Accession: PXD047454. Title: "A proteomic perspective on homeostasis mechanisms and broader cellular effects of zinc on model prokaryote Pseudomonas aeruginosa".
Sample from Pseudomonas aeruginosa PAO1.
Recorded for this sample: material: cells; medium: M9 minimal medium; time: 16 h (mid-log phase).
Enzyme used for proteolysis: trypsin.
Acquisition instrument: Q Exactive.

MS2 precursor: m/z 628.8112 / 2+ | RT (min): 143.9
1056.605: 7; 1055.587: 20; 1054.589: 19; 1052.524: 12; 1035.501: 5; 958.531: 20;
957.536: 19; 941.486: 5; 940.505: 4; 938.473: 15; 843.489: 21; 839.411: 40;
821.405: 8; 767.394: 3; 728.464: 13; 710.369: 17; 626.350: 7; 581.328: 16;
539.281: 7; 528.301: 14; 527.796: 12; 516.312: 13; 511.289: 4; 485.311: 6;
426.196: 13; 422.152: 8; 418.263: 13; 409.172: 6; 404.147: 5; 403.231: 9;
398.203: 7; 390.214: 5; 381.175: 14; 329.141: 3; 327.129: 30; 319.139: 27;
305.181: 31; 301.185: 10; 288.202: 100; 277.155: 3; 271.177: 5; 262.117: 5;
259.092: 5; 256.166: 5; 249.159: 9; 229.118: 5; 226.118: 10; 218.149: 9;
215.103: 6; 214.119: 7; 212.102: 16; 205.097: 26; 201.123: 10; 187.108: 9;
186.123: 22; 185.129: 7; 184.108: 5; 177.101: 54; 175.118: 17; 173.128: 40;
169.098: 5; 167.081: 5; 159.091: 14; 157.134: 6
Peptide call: GFNVEEYLSAK
Estimated probability: 0.99
Alternative assignments: nothing close
PTMs: none | Calculated monoisotopic mass: 1255.6085 Da | Explained intensity: 33% | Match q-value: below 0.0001 | Organism: Pseudomonas aeruginosa | Observed mass: 1255.608 Da | Stretches of unproven order: G1-F2, A10-K11
Fragment ions: a2 177.101, y2-NH3 201.123, b2 205.097, y2 218.149, y3 305.181, b3 319.139, int. EEY-H2O 404.147, y4 418.263, int. EEY 422.152, y5 581.328, y6 710.369, y7-H2O 821.405, y7 839.411, y8 938.473, y9-NH3 1035.501, y9 1052.524
Probably co-isolated: SLPNDVLIDIR/2 at m/z 627.86, with y1 175.118, y2 288.202, y3 403.231, y4 516.312, y6 728.464, y7 843.489, y8 957.536, y9 1054.589